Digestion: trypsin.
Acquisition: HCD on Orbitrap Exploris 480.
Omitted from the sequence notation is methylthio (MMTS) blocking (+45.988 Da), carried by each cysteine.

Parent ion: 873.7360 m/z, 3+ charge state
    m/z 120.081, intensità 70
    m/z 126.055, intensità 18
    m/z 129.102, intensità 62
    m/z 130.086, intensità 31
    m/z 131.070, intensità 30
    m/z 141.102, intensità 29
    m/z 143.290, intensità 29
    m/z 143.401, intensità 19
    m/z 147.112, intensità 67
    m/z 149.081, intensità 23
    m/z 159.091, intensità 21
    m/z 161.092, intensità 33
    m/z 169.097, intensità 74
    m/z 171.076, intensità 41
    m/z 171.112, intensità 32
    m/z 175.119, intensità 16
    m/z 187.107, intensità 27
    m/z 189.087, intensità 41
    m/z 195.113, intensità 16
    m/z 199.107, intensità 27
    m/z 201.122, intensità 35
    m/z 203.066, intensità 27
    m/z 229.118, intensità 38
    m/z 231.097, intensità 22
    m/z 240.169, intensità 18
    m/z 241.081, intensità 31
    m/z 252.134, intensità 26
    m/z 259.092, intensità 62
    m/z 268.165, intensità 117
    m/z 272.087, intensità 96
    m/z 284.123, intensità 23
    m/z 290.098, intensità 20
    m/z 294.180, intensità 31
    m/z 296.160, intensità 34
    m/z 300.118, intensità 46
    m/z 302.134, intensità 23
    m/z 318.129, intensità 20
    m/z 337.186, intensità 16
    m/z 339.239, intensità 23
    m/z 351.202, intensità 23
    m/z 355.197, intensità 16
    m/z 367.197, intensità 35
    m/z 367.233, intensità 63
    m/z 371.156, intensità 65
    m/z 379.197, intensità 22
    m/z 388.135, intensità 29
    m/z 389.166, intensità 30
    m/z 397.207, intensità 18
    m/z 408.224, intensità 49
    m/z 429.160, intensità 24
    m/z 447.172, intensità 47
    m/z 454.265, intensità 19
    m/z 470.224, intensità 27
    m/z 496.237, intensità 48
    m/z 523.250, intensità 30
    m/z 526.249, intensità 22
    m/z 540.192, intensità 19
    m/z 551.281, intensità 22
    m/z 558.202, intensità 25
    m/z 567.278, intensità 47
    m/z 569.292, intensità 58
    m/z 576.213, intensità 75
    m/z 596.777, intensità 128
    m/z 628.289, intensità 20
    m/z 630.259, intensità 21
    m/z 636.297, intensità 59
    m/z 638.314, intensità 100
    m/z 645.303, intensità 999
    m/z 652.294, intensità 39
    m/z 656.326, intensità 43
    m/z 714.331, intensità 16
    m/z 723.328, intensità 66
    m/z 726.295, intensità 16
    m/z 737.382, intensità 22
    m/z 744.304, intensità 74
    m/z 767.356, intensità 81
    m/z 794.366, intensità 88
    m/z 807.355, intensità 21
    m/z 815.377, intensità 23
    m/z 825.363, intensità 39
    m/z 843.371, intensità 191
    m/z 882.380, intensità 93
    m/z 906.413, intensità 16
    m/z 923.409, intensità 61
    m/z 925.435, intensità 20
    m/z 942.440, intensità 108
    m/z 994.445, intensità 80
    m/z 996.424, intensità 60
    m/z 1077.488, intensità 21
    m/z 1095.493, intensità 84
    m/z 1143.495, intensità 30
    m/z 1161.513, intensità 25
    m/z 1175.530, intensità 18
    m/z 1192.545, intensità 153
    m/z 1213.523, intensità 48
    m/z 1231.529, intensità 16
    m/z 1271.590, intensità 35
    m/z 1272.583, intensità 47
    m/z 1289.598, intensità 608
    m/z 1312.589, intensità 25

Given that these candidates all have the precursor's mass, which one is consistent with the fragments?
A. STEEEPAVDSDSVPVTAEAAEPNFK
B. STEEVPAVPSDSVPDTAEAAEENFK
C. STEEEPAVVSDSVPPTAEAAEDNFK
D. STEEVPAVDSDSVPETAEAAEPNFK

Option C.

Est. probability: 99%
Peak labels: 645.303 [y(12)^2]; 1289.598 [y(12)]; 843.371 [b(8)]; 1192.545 [y(11)]; 596.777 [y(11)^2]; 268.165 [internal PAV]; 942.440 [b(9)]; 272.087 [internal SDS-18]; 794.366 [y(7)]; 1095.493 [y(10)]; 994.445 [y(9)]; 576.213 [b(5)]; 169.097 [internal PA]; 744.304 [b(7)]; 120.081 [imm(F)]; 147.112 [y(1)]; 723.328 [y(6)]; 367.233 [internal PAVV]; 129.102 [y(1)-18]; 259.092 [internal EE]; 923.409 [y(8)]; 636.297 [y(12)-18^2]; 569.292 [internal PAVVSD]; 408.224 [y(3)]; 496.237 [internal PPTAE]; 1213.523 [b(12)-18]; 447.172 [b(4)]; 1272.583 [y(12)-17]; 567.278 [internal PPTAEA]; 300.118 [b(3)-18]; 189.087 [b(2)]; 171.076 [b(2)-18]; 652.294 [y(5)]; 825.363 [b(8)-18]; 1271.590 [y(12)-18]; 367.197 [internal PPTA]; 296.160 [internal PPT]; 161.092 [a(2)]; 171.112 [internal AV]; 294.180 [y(2)]; 241.081 [internal EE-18]; 130.086 [y(1)-17]; 389.166 [internal VSDS]; 523.250 [y(4)]; 141.102 [internal PA-28]; 388.135 [internal EEE]; 203.066 [internal SD]; 187.107 [internal VS]; 470.224 [internal PTAEA]; 199.107 [internal PT]; 558.202 [b(5)-18]; 1312.589 [b(13)-18]; 429.160 [b(4)-18]; 284.123 [internal VSD-18]; 815.377 [a(8)]; 302.134 [internal VSD]; 231.097 [internal TE]; 1077.488 [y(10)-18]; 318.129 [b(3)]; 290.098 [internal SDS]; 454.265 [internal PAVVS]; 397.207 [internal EPAV]; 195.113 [internal PP]; 1231.529 [b(12)]; 726.295 [b(7)-18]